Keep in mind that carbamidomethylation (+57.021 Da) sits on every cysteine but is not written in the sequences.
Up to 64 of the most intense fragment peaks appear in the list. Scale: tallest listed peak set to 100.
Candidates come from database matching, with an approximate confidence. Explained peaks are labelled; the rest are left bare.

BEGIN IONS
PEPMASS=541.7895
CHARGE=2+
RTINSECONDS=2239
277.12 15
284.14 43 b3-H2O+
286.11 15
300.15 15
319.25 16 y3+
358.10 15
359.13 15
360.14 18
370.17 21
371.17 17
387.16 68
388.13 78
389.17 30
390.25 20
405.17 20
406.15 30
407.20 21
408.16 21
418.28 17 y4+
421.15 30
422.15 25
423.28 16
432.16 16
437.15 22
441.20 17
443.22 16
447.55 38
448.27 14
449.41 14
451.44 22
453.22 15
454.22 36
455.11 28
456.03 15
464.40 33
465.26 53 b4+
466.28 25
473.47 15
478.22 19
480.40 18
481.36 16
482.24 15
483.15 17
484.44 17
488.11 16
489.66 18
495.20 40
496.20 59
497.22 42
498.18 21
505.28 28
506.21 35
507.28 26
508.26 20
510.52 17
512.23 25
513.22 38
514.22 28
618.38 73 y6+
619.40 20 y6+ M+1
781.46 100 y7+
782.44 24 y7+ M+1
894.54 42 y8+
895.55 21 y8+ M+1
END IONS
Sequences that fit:
1. STLYVTVDGK | almost certain
Elemental formula: C48H79N11O17 | Backbone bonds with an ion: 5 of 9 | Order not shown by the fragments: S1-T2, V5-T6, D8-K10

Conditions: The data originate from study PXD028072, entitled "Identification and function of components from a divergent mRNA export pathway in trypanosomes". The biological source of the sample is Trypanosoma cruzi Dm28c. Sample conditions: strain: Dm28c; genotype: wild type. Digestion was done with trypsin. The data come from LTQ Orbitrap XL ETD. The fragment scans are low resolution (about ±0.5 m/z).